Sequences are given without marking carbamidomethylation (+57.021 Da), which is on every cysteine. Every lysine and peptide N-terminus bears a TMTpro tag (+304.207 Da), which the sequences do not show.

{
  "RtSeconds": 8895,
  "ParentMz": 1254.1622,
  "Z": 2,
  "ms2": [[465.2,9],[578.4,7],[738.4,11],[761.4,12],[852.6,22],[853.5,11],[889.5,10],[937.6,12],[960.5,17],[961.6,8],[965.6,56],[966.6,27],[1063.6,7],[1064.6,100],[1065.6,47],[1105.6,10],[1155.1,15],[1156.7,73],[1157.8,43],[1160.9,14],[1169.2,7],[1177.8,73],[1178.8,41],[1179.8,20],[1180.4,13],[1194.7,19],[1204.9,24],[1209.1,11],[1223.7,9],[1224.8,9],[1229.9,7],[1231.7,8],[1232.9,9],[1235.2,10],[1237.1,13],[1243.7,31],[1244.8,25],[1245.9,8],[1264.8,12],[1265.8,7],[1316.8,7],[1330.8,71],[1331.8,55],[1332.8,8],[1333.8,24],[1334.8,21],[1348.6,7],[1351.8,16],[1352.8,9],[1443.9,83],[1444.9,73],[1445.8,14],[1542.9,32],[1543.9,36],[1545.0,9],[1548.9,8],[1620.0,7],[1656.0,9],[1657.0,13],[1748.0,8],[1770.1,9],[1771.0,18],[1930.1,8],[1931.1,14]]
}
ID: CLCNLVLSSPVAQMLAAEAR - very strong
Precursor error: +2.7 ppm; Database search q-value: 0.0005; Source protein: Chaperone Ric-8A (RIC8A, Q9NPQ8); Position in protein: 120-139; Stretches of unproven order: P10-V11, M14-R20
Peaks accounted for:
b1+ 465.2
b2+ 578.4
b3+ 738.4
y7+ 761.4
b4+ 852.6
b4+ isotope 853.5
y8+ 889.5
a5+ 937.6
y9+ 960.5
y9+ isotope 961.6
b5+ 965.6
b5+ isotope 966.6
b6+ 1064.6
b6+ isotope 1065.6
y11+ 1156.7
y11+ isotope 1157.8
b7-NH3+ 1160.9
b7+ 1177.8
b7+ isotope 1178.8
y12+ 1243.7
y12+ isotope 1244.8
b8+ 1264.8
b8+ isotope 1265.8
y13+ 1330.8
y13+ isotope 1331.8
b9-H2O+ 1333.8
b9+ 1351.8
b9+ isotope 1352.8
y14+ 1443.9
y14+ isotope 1444.9
y15+ 1542.9
y15+ isotope 1543.9
y16+ 1656.0
y17+ 1770.1
y18+ 1930.1

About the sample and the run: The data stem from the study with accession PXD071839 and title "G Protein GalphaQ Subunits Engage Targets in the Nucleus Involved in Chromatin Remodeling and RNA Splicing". Sample species: Homo sapiens. Conditions of this sample: strain: HEK293A; material: cells; extract: streptavidin pulldown of biotinylated proteins; multiplexed conditions: Galphaq(Q209L)-TurboID, Galphaq(wild type)-TurboID, TurboID-CaaX control. Enzyme used for proteolysis: trypsin. Setup: Orbitrap Fusion, CID. Fragment tolerance: 0.5 m/z.